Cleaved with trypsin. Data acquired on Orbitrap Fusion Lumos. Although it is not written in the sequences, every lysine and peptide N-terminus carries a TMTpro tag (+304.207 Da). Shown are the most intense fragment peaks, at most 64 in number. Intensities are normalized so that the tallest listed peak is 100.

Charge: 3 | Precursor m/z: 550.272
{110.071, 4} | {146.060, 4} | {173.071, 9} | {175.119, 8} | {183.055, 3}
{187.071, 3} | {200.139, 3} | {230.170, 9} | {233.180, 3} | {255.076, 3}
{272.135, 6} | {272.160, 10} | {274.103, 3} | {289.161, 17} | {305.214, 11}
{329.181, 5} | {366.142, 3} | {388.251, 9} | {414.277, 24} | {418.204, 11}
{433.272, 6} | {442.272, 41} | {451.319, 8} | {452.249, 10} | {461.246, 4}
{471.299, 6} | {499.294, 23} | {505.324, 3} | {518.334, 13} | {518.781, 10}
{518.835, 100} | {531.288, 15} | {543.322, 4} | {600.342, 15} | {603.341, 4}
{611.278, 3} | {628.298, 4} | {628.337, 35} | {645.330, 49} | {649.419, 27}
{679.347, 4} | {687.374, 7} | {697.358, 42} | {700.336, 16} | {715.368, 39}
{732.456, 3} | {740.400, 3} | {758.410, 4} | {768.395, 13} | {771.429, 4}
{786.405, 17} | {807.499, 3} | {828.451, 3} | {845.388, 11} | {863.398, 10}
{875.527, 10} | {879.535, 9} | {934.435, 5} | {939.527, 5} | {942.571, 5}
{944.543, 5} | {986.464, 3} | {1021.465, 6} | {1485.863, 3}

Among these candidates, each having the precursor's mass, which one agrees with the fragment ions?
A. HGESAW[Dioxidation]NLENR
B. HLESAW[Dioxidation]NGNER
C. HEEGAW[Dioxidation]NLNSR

The answer is A, HGESAW[Dioxidation]NLENR. Looking at matched b and y ions, we get 13 for A, 4 for B and 2 for C.

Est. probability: 90%
Ions assigned: [(110.07, "immonium H"), (175.12, "y1"), (187.07, "GE internal"), (272.14, "y2-NH3"), (274.10, "GES internal"), (289.16, "y2"), (305.21, "tag ion"), (414.28, "a1"), (418.20, "y3"), (442.27, "b1"), (471.30, "a2"), (499.29, "b2"), (531.29, "y4"), (600.34, "a3"), (628.30, "y5-NH3"), (628.34, "b3"), (645.33, "y5"), (687.37, "a4"), (697.36, "b4-H2O"), (715.37, "b4"), (758.41, "a5"), (768.40, "b5-H2O"), (786.41, "b5"), (845.39, "y6-H2O"), (863.40, "y6"), (934.44, "y7"), (986.46, "b6-H2O"), (1021.47, "y8")]